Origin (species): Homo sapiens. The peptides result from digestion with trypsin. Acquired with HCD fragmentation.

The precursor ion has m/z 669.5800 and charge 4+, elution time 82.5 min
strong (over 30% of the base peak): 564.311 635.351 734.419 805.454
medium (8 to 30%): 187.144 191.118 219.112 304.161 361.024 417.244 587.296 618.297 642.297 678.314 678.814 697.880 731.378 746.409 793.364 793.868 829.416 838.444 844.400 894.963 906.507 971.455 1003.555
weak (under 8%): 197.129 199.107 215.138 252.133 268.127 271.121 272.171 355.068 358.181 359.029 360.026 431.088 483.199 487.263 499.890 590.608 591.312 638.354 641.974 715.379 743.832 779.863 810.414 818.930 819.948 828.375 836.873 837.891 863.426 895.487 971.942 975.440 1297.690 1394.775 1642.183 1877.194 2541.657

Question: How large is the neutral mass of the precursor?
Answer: Computed: 2674.291 Da. Method: (m/z − 1.00728) × 4.

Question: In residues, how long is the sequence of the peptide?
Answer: 23 amino acid residues.

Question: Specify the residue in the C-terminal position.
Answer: Arginine, written R.

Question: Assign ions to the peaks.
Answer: 304.161 is y2 | 417.244 is y3 | 564.311 is y4 | 635.351 is y5 | 734.419 is y6 | 805.454 is y7 | 906.507 is y8 | 1003.555 is y9 | 587.296 is b5 | 358.181 is b6++ | 844.400 is b7 | 975.440 is b8 | 678.314 is b11++ | 743.832 is b12++ | 793.364 is b13++ | 836.873 is b14++ | 590.608 is b15+++ | 971.455 is b17++ | 271.121 is b2-NH3 | 828.375 is b14-NH3++ | 191.118 is internal AF-CO | 199.107 is internal PT | 219.112 is internal AF | 483.199 is internal DHMV | 793.868 is b13++ isotope

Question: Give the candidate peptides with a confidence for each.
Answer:
1. MREAVQEMKDHMVSPTAVAFLER - very high, 99%

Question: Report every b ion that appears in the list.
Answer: b5, b6, b7, b8, b11, b12, b13, b14, b15 and b17.

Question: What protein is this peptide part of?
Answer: Syntaxin-10 (STX10, O60499), residues 95 to 117.

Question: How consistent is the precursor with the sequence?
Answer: Taking 669.5830 as the calculated m/z, the error equals -4.5 ppm.

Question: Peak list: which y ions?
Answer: y2, y3, y4, y5, y6, y7, y8 and y9.